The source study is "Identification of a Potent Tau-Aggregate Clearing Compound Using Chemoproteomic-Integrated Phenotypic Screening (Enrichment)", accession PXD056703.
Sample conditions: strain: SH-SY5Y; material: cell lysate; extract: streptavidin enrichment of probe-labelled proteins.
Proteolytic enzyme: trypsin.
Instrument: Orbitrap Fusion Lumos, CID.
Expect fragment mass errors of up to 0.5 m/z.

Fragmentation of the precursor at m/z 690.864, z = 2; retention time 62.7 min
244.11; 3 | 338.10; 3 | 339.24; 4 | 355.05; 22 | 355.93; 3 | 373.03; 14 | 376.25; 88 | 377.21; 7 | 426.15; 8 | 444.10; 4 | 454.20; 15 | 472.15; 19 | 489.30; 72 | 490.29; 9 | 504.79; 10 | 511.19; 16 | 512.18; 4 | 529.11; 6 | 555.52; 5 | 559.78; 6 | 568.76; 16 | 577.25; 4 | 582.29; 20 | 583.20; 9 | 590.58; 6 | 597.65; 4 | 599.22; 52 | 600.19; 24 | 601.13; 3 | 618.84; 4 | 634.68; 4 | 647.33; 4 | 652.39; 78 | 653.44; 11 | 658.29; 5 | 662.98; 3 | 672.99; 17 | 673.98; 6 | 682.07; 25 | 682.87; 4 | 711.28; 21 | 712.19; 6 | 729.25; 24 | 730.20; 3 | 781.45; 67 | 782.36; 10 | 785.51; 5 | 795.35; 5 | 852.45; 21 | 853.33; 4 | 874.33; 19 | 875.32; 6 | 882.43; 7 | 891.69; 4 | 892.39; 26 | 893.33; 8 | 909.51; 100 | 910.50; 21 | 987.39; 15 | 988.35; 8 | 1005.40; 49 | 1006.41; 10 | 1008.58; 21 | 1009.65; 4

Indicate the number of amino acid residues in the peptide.
The peptide is 10 residues long.

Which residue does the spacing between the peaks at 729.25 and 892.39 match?
The distance between the peaks is 163.14, which fits the residue mass of tyrosine (Y), 163.06.

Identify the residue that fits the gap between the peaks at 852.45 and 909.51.
The separation is 57.06, consistent with glycine (G) at residue mass 57.02.

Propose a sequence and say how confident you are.
#1 EDQVGAEYLK[+229.1629] [99%]

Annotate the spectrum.
| m/z | ion |
|---|---|
| 909.51 | y6 |
| 376.25 | y1 |
| 652.39 | y3 |
| 489.30 | y2 |
| 781.45 | y4 |
| 1005.40 | b9 |
| 892.39 | b8 |
| 682.07 | p-H2O^2 |
| 729.25 | b7 |
| 355.05 | b3-H2O |
| 852.45 | y5 |
| 910.50 | y6 13C |
| 1008.58 | y7 |
| 711.28 | b7-H2O |
| 582.29 | b6-H2O |
| 472.15 | b4 |
| 874.33 | b8-H2O |
| 568.76 | y8^2 |
| 511.19 | b5-H2O |
| 454.20 | b4-H2O |
| 987.39 | b9-H2O |
| 373.03 | b3 |
| 653.44 | y3 13C |
| 1006.41 | b9 13C |
| 782.36 | y4 13C |
| 504.79 | y7^2 |
| 490.29 | y2 13C |
| 893.33 | b8 13C |
| 377.21 | y1 13C |
| 529.11 | b5 |
| 1009.65 | y7 13C |
| 853.33 | y5 13C |
| 444.10 | a4 |
| 730.20 | b7 13C |
| 355.93 | b3-H2O 13C |